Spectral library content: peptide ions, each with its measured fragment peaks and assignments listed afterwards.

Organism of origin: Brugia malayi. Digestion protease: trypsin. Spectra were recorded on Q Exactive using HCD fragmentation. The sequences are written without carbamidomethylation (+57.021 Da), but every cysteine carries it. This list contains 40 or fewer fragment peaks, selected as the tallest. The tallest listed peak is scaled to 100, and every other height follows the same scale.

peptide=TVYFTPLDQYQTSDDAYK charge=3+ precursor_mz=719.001
101.071	20	immonium Q
119.049	7	?
120.080	27	immonium F
128.107	5	?
129.102	15	y1-H2O+
130.086	11	y1-NH3+
133.060	4	?
136.075	100	immonium Y
147.112	13	y1+
171.112	4	?
173.128	68	a2+
176.106	4	?
181.096	7	?
183.148	17	internal PL-CO
201.122	22	b2+
203.065	4	internal SD
211.143	9	internal PL
231.112	5	internal FT-H2O
244.092	7	internal DQ
247.107	5	?
249.122	5	internal FT
283.143	18	internal YF-CO
292.128	5	internal QY
310.175	10	y2+
311.138	8	internal YF
318.092	8	internal SDD
326.170	16	internal PLD
343.196	4	?
364.185	8	b3+
381.212	6	y3+
412.184	6	internal YFT
454.228	8	internal PLDQ
496.238	5	y4+
698.296	9	y6+
763.840	5	y13-NH3++
772.345	11	y13++
799.343	19	y7+
910.379	7	y8-NH3+
927.402	7	y8+
1090.462	5	y9+
Conf.: 99%